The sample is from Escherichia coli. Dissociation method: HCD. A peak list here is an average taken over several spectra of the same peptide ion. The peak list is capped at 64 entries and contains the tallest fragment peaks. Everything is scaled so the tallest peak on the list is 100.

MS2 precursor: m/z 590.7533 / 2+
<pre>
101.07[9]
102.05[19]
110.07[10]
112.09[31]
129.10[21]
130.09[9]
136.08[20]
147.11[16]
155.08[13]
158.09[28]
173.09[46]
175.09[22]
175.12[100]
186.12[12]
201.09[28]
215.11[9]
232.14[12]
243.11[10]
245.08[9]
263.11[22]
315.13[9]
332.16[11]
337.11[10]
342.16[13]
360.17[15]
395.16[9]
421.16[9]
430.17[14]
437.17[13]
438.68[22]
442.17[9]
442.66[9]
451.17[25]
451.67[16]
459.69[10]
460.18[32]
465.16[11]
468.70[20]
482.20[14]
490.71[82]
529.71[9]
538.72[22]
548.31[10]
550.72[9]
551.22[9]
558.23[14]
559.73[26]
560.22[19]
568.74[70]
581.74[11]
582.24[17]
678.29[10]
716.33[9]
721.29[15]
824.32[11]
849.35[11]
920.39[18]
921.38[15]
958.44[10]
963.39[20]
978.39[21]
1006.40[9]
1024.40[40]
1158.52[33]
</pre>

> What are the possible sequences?
AENQYYGTGR + a sodium ion in place of a proton (+21.982 Da) (site open) 0.99

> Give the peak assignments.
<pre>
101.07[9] immonium Q
102.05[19] n/a
110.07[10] n/a
112.09[31] immonium R-NH3
129.10[21] n/a
130.09[9] n/a
136.08[20] immonium Y
147.11[16] n/a
155.08[13] n/a
158.09[28] y1-NH3
173.09[46] n/a
175.09[22] n/a
175.12[100] y1
186.12[12] n/a
201.09[28] n/a
215.11[9] y2-NH3
232.14[12] y2
243.11[10] n/a
245.08[9] n/a
263.11[22] n/a
315.13[9] n/a
332.16[11] n/a
337.11[10] b3
342.16[13] n/a
360.17[15] n/a
395.16[9] n/a
421.16[9] n/a
430.17[14] n/a
437.17[13] a4
438.68[22] n/a
442.17[9] n/a
442.66[9] n/a
451.17[25] n/a
451.67[16] n/a
459.69[10] n/a
460.18[32] n/a
465.16[11] b4
468.70[20] n/a
482.20[14] n/a
490.71[82] n/a
529.71[9] n/a
538.72[22] n/a
548.31[10] n/a
550.72[9] n/a
551.22[9] n/a
558.23[14] n/a
559.73[26] n/a
560.22[19] n/a
568.74[70] n/a
581.74[11] parent-H2O++
582.24[17] parent-NH3++
678.29[10] n/a
716.33[9] y6
721.29[15] n/a
824.32[11] n/a
849.35[11] n/a
920.39[18] n/a
921.38[15] n/a
958.44[10] y8
963.39[20] n/a
978.39[21] a9
1006.40[9] b9
1024.40[40] n/a
1158.52[33] n/a
</pre>

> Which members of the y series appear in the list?
y1, y2, y6 and y8.

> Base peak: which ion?
m/z: 175.12 | Ion: y1 | Description: the last residue (R), charge 1+